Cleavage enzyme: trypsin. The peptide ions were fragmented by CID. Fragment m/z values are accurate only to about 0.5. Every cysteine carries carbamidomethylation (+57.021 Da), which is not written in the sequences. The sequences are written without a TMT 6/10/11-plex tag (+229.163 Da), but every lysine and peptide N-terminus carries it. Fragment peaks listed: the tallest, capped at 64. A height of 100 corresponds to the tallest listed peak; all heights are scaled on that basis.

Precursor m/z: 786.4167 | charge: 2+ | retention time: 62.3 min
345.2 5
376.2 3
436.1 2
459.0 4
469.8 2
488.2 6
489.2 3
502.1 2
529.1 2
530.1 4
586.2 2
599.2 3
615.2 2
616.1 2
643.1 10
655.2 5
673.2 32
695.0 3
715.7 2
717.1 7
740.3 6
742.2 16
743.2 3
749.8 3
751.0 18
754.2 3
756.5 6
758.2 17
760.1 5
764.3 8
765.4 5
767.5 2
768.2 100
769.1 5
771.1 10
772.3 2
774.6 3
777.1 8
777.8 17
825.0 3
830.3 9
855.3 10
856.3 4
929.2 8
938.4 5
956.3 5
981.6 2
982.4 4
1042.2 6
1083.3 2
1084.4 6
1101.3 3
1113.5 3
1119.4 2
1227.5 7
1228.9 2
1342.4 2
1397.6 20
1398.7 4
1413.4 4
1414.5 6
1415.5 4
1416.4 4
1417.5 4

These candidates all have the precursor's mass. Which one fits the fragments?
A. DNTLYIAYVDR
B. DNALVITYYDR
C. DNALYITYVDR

B, DNALVITYYDR. b and y ions that find a matching peak: 6 for A, 16 for B and 9 for C.

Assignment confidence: secure
Labelled peaks: b10 at 1397.6; b5 at 742.2; b4 at 643.1; b6 at 855.3; y6 at 830.3; y7 at 929.2; prec-H2O++ at 777.1; y10 at 1227.5; y5 at 717.1; b7 at 956.3; b7-H2O at 938.4; b3 at 530.1; b10 M+1 at 1398.7; b2 at 459.0; b6 M+1 at 856.3; b8-H2O at 1101.3; y9 at 1113.5; b5 M+1 at 743.2; a3 at 502.1; b8 at 1119.4; y3-NH3 at 436.1; y4 at 616.1; a4 at 615.2